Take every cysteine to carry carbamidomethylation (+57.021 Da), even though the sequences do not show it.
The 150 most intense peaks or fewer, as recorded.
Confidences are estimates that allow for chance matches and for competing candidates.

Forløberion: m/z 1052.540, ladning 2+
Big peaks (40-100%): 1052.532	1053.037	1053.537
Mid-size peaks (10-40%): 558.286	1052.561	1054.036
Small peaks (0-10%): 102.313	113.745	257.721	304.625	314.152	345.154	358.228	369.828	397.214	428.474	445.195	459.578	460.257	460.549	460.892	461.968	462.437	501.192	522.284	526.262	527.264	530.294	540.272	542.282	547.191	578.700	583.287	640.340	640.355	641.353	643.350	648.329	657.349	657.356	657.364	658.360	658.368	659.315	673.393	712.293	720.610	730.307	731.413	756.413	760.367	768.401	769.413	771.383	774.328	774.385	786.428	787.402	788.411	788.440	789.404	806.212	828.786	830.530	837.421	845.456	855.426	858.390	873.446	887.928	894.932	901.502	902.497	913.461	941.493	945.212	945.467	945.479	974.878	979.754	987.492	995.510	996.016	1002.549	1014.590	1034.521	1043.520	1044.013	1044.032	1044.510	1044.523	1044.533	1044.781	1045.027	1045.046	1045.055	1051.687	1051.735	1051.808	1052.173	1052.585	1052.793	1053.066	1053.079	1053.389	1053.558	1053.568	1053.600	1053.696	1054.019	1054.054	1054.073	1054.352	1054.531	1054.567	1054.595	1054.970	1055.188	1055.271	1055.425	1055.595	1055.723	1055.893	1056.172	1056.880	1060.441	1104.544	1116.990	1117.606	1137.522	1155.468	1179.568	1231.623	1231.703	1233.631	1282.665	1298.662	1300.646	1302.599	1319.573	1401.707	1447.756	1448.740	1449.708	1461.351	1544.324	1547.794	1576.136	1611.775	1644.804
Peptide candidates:
  TITLEVESNDTIDNVKAK[GG]: fairly high
  TITLEVESNDTIDNVK[GG]AK: very low
These differ only in where the modification sits.
Modifications: a diglycine remnant of ubiquitin on K18; Elemental formula: C88H150N24O35; Theoretical neutral mass: 2103.0695 Da; Backbone bonds with an ion: 11 of 17; Observed mass: 2103.065 Da
Ions assigned, taking the likeliest candidate:
657.364  b6
658.368  b6 13C
673.393  y5
768.401  b7-H2O
771.383  y6-NH3
786.428  b7
788.440  y6
845.456  a8
855.426  b8-H2O
873.446  b8
894.932  y15²⁺
901.502  y7
913.461  b17-H2O²⁺
945.479  y16²⁺
987.492  b9
1002.549  y8
1043.520  prec-H2O²⁺
1044.013  prec-H2O²⁺ 13C
1044.032  prec-H2O²⁺ 13C
1044.510  prec-H2O²⁺ 13C2
1044.523  prec-H2O²⁺ 13C2
1044.533  prec-H2O²⁺ 13C2
1045.027  prec-H2O²⁺ 13C3
1045.046  prec-H2O²⁺ 13C3
1052.532  prec²⁺
1117.606  y9
1231.623  y10
1298.662  b12-H2O
1300.646  y11-H2O
1447.756  y12
1448.740  y12 13C
1644.804  b15

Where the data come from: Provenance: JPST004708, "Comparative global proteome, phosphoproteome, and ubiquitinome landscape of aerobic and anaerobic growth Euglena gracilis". The sample under study is from Euglena gracilis. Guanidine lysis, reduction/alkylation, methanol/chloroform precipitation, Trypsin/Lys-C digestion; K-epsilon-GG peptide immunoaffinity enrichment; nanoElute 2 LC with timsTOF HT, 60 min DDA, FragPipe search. Recorded for this sample: strain: NIES-48; material: cells; treatment: anaerobic (sealed, dark, no shaking, 2 days); medium: nitrogen-free modified Cramer-Myers medium pH 3.5; extract: K-epsilon-GG ubiquitin remnant peptide enrichment; method: timsTOF HT, 60 min gradient, DDA. For digestion, trypsin was used.